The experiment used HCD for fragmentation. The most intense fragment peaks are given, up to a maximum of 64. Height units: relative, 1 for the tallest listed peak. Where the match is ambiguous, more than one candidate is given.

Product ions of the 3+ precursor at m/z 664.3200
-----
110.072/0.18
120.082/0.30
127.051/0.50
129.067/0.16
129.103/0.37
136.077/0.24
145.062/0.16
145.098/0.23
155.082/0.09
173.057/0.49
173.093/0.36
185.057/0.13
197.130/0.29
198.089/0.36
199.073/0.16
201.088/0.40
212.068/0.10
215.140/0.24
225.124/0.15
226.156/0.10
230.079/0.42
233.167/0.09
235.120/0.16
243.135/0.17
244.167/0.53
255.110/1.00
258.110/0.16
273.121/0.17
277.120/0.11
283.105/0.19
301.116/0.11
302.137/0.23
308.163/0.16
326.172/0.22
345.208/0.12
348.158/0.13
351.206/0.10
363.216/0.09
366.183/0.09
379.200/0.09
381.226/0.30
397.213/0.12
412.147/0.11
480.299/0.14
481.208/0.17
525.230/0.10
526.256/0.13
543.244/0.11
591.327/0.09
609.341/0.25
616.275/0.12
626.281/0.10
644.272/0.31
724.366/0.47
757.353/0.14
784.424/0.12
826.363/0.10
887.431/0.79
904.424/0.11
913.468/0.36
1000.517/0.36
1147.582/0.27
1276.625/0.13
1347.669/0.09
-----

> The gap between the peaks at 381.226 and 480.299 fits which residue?
A difference of 99.073 is observed; it matches valine (V), residue mass 99.068.

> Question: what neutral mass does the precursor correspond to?
1989.938 Da. Working: subtract the proton mass 1.00728 from the m/z, then multiply by 3.

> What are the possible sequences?
  GDGAELTAEFLYDEVHPK: confident

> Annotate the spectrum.
mz,ion
244.167,y2
381.226,y3
480.299,y4
609.341,y5
724.366,y6
887.431,y7
1000.517,y8
1147.582,y9
1276.625,y10
1347.669,y11
173.057,b2
230.079,b3
301.116,b4
543.244,b6
129.103,y1-H2O
226.156,y2-H2O
363.216,y3-H2O
591.327,y5-H2O
212.068,b3-H2O
283.105,b4-H2O
412.147,b5-H2O
525.230,b6-H2O
626.281,b7-H2O
826.363,b9-H2O
145.062,a2
273.121,a4
129.067,int GA
145.098,int TA-CO
155.082,int TA-H2O
173.093,int TA
197.130,int LT-H2O
201.088,int AE
215.140,int LT
225.124,int EL-H2O
235.120,int HP
243.135,int EL
258.110,int GAE
277.120,int EF
302.137,int TAE
348.158,int AEF
481.208,int DEVH
110.072,imm(H)
120.082,imm(F)
136.077,imm(Y)

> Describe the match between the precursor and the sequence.
The m/z should be 664.3179 in theory, so the error is +3.1 ppm.

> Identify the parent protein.
Twinfilin-2 (TWF2, Q6IBS0), residues 298 to 315.

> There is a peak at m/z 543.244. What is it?
The annotation at m/z 543.244 is b6, which stands for the first 6 residues (GDGAEL), charge 1+.

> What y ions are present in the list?
y2, y3, y4, y5, y6, y7, y8, y9, y10 and y11.